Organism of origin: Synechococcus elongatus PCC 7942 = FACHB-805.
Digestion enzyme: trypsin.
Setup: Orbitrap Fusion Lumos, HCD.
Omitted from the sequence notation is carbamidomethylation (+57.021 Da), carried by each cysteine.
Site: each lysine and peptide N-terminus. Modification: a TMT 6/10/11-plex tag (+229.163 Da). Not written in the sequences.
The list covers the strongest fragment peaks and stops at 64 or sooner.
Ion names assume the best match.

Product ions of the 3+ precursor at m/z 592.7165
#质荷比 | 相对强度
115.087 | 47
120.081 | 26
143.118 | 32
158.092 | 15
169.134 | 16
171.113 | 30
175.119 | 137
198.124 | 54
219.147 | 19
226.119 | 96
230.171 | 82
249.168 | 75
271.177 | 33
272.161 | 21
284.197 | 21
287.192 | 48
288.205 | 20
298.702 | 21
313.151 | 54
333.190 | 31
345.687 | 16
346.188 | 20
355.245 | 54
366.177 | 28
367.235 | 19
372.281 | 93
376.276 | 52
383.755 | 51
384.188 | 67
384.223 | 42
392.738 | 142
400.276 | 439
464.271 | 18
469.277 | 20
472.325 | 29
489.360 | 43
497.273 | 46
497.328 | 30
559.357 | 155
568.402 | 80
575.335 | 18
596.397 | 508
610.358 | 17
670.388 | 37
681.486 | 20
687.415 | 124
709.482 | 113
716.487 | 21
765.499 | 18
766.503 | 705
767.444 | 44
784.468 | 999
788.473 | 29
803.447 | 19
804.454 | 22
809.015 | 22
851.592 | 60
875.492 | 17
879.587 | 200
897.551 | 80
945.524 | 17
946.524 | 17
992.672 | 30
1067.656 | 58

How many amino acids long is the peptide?
15 residues in total.

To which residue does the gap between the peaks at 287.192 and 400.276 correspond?
Gap of 113.084 observed, consistent with residue mass 113.084 for leucine or isoleucine (L/I).

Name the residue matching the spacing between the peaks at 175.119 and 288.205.
The residue mass of leucine or isoleucine (L/I) is 113.084, which matches the gap of 113.086.

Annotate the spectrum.
143.118 → int LG-CO
158.092 → y1-NH3
171.113 → int LG
175.119 → y1
198.124 → int PQ-CO
226.119 → int PQ
230.171 → whole tag
271.177 → y2-NH3
272.161 → int SAL
284.197 → int LGL
287.192 → b1
288.205 → y2
313.151 → int PQS
367.235 → int PVLG
372.281 → a2
384.188 → int PQSA
384.223 → y7-NH3++
392.738 → y7++
400.276 → b2
472.325 → y4
497.273 → int PQSAL
497.328 → b3
559.357 → y5
568.402 → a4
596.397 → b4
610.358 → int PQSALL
670.388 → y6-NH3
681.486 → a5
687.415 → y6
709.482 → b5
766.503 → b6
767.444 → y7-NH3
784.468 → y7
851.592 → a7
879.587 → b7
897.551 → y8
992.672 → b8
1067.656 → y10

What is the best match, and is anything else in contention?
GIPVLGLLPQSALLR
Match probability: 99%

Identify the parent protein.
DRTGG domain-containing protein (Synpcc7942_0863, Q31PX6), residues 226 to 240.